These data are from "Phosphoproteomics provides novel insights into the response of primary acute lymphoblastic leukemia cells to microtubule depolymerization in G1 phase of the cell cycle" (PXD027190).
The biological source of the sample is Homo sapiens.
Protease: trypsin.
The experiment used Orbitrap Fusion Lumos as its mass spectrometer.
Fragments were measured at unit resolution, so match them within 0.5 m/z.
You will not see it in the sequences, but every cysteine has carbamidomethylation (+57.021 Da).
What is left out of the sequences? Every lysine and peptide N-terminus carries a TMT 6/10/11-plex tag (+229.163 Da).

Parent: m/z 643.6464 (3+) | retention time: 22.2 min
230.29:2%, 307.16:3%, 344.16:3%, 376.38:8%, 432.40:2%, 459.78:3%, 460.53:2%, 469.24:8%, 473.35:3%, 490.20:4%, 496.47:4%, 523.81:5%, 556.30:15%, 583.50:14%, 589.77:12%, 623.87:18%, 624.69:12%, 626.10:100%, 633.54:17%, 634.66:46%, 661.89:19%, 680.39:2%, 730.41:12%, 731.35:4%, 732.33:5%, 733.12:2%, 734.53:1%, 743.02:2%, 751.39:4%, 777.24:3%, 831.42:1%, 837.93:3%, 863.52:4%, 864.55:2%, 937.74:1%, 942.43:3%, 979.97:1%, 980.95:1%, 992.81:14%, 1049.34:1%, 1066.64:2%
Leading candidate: STNEAMEWM[+15.9949]NNK [0.99]
Mods: oxidation on M9; Formula: C75[13C]8H131N19[15N]2O27S2; Calculated mass: 1927.9174 Da; Error: -0.0 ppm; Backbone bonds with an ion: 7 of 11; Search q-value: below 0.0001; Organism: Homo sapiens; Stretches of unproven order: S1-E4, M9-N10
Peak labels: 432.40 = b6++, 469.24 = y5++, 473.35 = y2-NH3, 490.20 = y2, 589.77 = b8++, 626.10 = y8-H2O++, 634.66 = y8++, 732.33 = b5, 751.39 = y4, 777.24 = b11++, 863.52 = b6, 864.55 = b6 M+1, 1066.64 = y6